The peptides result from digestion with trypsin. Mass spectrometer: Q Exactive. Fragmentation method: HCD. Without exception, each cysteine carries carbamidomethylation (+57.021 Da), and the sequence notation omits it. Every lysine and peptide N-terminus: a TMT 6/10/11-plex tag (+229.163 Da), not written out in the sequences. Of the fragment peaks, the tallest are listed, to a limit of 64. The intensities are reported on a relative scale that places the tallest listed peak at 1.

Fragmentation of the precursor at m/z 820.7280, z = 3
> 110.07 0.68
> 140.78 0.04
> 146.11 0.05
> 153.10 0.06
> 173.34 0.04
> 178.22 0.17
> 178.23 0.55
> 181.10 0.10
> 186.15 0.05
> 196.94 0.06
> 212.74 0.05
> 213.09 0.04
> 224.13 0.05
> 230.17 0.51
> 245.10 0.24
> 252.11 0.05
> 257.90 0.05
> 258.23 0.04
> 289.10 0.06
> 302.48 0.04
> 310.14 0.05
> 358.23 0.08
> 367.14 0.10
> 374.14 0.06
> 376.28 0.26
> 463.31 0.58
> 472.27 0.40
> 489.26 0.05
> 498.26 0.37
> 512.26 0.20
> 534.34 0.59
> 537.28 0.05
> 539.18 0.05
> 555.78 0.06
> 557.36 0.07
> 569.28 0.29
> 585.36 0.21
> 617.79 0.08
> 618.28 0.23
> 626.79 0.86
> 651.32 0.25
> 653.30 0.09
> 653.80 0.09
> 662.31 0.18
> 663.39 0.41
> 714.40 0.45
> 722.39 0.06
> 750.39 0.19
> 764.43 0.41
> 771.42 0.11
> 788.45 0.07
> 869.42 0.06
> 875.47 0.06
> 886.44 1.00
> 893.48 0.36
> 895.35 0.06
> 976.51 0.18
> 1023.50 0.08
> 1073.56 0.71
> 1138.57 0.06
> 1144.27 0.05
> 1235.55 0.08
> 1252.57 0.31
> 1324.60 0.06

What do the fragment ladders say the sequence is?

The neutral mass is 2459.162 Da for the 3+ precursor at m/z 820.7280.

Stepping through the y ions from the C-terminus, beginning from water plus a proton (19.018):
y1 376.28: +357.26 = K(+229.16)
y2 463.31: +87.03 = S
y3 534.34: +71.03 = A
y4 663.39: +129.05 = E
y5 764.43: +101.04 = T
y6 893.48: +129.05 = E
Going from the last y ion to the whole peptide (MH+): 1566.69 = a stretch of undetermined residues

Stepping through the b ions from the N-terminus, beginning from a proton (1.007):
b1 358.23: +357.22 = Q with the terminal +229.16
b2 472.27: +114.04 = N
b3 585.36: +113.09 = L/I
b4 714.40: +129.04 = E
b5 771.42: +57.02 = G
b6 886.44: +115.02 = D
b7 1023.50: +137.06 = H
b9 1252.57: +229.07 = tentatively D + N, order unknown

Between the cleavages of b 1252.57 and y 893.48, by the precursor mass: 315.13 = tentatively E + W, order unknown

The steps fix QNLEGDH(229.07 Da)(315.13 Da)ETEASK, where a mass stands for residues that they leave open. Read L as L or I.

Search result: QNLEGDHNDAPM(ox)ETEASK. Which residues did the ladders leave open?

ND accounts for the 229.07 gap (calc. 229.070).
APM(ox) accounts for the 315.13 gap (calc. 315.125).
Calculated mass 2459.164 Da; observed 2459.162 Da.

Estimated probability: 0.99
Fragment annotation: 110.07 -> immonium H, 230.17 -> intact tag, 245.10 -> int. PM(ox), 252.11 -> int. HN, 358.23 -> b1, 367.14 -> int. DHN, 374.14 -> int. PM(ox)E, 376.28 -> y1, 463.31 -> y2, 472.27 -> b2, 512.26 -> b7 2+, 534.34 -> y3, 557.36 -> a3, 569.28 -> b8 2+, 585.36 -> b3, 617.79 -> b9-H2O 2+, 618.28 -> b9-NH3 2+, 626.79 -> b9 2+, 653.30 -> b10-H2O 2+, 653.80 -> b10-NH3 2+, 662.31 -> b10 2+, 663.39 -> y4, 714.40 -> b4, 764.43 -> y5, 771.42 -> b5, 869.42 -> b6-NH3, 875.47 -> y6-H2O, 886.44 -> b6, 893.48 -> y6, 976.51 -> y7-CH4SO, 1023.50 -> b7, 1073.56 -> y8-CH4SO, 1235.55 -> b9-NH3, 1252.57 -> b9